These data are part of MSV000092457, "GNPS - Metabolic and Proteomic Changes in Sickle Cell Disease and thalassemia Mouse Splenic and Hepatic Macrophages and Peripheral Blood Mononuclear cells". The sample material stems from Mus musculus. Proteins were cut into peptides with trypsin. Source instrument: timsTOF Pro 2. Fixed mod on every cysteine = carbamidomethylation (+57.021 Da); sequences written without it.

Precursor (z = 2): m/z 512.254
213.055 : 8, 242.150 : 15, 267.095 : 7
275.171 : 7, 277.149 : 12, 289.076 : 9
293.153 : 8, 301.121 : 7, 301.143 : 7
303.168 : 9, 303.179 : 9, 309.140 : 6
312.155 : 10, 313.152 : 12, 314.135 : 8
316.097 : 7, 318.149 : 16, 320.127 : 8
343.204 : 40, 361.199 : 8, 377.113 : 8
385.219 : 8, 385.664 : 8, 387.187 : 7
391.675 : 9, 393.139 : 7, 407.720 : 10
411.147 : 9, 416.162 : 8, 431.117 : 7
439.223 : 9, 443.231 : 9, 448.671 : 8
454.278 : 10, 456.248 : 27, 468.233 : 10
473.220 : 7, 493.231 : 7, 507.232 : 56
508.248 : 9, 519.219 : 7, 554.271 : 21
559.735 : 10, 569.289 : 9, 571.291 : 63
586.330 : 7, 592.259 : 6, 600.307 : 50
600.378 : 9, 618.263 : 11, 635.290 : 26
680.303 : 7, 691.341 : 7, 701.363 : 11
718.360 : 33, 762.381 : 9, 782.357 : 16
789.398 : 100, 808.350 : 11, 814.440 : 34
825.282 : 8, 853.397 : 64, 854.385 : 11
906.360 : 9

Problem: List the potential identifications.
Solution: AVAFQM[Oxidation]GQR (confidence 99%)

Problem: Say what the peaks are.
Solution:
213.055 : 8 unknown, 242.150 : 15 b3, 267.095 : 7 unknown
275.171 : 7 unknown, 277.149 : 12 unknown, 289.076 : 9 unknown
293.153 : 8 unknown, 301.121 : 7 unknown, 301.143 : 7 unknown
303.168 : 9 unknown, 303.179 : 9 y2, 309.140 : 6 unknown
312.155 : 10 unknown, 313.152 : 12 unknown, 314.135 : 8 unknown
316.097 : 7 unknown, 318.149 : 16 y5^2, 320.127 : 8 unknown
343.204 : 40 unknown, 361.199 : 8 unknown, 377.113 : 8 unknown
385.219 : 8 unknown, 385.664 : 8 unknown, 387.187 : 7 unknown
391.675 : 9 unknown, 393.139 : 7 unknown, 407.720 : 10 unknown
411.147 : 9 unknown, 416.162 : 8 unknown, 431.117 : 7 unknown
439.223 : 9 unknown, 443.231 : 9 y4-CH4SO, 448.671 : 8 unknown
454.278 : 10 unknown, 456.248 : 27 unknown, 468.233 : 10 unknown
473.220 : 7 unknown, 493.231 : 7 unknown, 507.232 : 56 y4
508.248 : 9 unknown, 519.219 : 7 unknown, 554.271 : 21 unknown
559.735 : 10 unknown, 569.289 : 9 unknown, 571.291 : 63 y5-CH4SO
586.330 : 7 unknown, 592.259 : 6 unknown, 600.307 : 50 unknown
600.378 : 9 unknown, 618.263 : 11 y5-NH3, 635.290 : 26 y5
680.303 : 7 unknown, 691.341 : 7 unknown, 701.363 : 11 unknown
718.360 : 33 y6-CH4SO, 762.381 : 9 unknown, 782.357 : 16 y6
789.398 : 100 y7-CH4SO, 808.350 : 11 unknown, 814.440 : 34 unknown
825.282 : 8 unknown, 853.397 : 64 y7, 854.385 : 11 unknown
906.360 : 9 unknown